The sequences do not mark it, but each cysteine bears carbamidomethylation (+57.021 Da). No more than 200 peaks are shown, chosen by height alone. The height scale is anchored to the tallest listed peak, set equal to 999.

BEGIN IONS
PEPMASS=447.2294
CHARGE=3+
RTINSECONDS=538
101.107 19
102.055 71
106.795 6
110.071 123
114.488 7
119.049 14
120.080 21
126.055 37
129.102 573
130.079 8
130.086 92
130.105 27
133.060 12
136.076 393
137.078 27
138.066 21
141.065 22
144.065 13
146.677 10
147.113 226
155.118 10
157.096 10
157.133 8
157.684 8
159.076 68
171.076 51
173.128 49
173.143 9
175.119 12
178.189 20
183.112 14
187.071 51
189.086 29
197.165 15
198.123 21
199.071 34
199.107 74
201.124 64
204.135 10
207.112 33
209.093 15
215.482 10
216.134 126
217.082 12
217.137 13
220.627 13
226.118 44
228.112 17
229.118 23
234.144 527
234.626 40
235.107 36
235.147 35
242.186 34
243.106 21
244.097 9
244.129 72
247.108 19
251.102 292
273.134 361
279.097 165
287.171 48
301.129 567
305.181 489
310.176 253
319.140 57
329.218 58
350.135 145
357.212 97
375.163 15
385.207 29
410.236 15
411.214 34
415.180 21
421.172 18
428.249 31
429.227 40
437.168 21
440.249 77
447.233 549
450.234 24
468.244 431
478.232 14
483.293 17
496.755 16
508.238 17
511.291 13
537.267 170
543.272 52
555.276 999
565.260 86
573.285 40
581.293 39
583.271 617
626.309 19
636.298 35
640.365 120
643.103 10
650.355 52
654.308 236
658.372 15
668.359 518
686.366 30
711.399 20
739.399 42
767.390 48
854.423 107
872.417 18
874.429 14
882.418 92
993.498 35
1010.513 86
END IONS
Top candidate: ESIKDLADYASK
Reliability: secure, 99%
Modifications: none | Monoisotopic mass: 1338.6667 Da | Precursor mass error: -0.3 ppm | Matched intensity: 70% | Cleavages seen: 10 of 11
Peak labels:
- immonium K, 101.107
- a(1), 102.055
- y(1)-18, 129.102
- y(1)-17, 130.086
- y(1)-18 isotope, 130.105
- immonium Y, 136.076
- immonium Y isotope, 137.078
- internal AS-18, 141.065
- y(1), 147.113
- internal AS, 159.076
- internal SI-28, 173.128
- internal SI-18, 183.112
- internal AD, 187.071
- a(2), 189.086
- b(2)-18, 199.071
- internal SI, 201.124
- internal YA-28, 207.112
- y(2)-18, 216.134
- b(2), 217.082
- y(2)-18 isotope, 217.137
- b(4)-18^2, 220.627
- internal DL, 229.118
- y(2), 234.144
- y(4)^2, 234.626
- internal YA, 235.107
- y(2) isotope, 235.147
- internal IK, 242.186
- internal KD, 244.129
- internal DY-28, 251.102
- internal DY, 279.097
- y(3)-18, 287.171
- y(3), 305.181
- internal SIK, 329.218
- internal ADY, 350.135
- internal IKD, 357.212
- internal DLAD, 415.180
- internal ADYA, 421.172
- internal KDLA, 428.249
- internal DYAS, 437.168
- b(4)-18, 440.249
- y(4)-18, 450.234
- y(4), 468.244
- y(9)-18^2, 496.755
- b(5)-18, 555.276
- y(5)-18, 565.260
- b(5), 573.285
- y(5), 583.271
- y(6)-18, 636.298
- y(6), 654.308
- a(6), 658.372
- b(6)-18, 668.359
- b(6), 686.366
- b(7)-18, 739.399
- y(7), 767.390
- b(8)-18, 854.423
- y(8), 882.418
- y(9), 1010.513

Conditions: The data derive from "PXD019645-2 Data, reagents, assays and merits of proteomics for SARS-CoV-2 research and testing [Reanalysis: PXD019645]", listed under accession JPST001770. Digestion of the proteins employed trypsin. What were the spectra measured on? Orbitrap Fusion Lumos.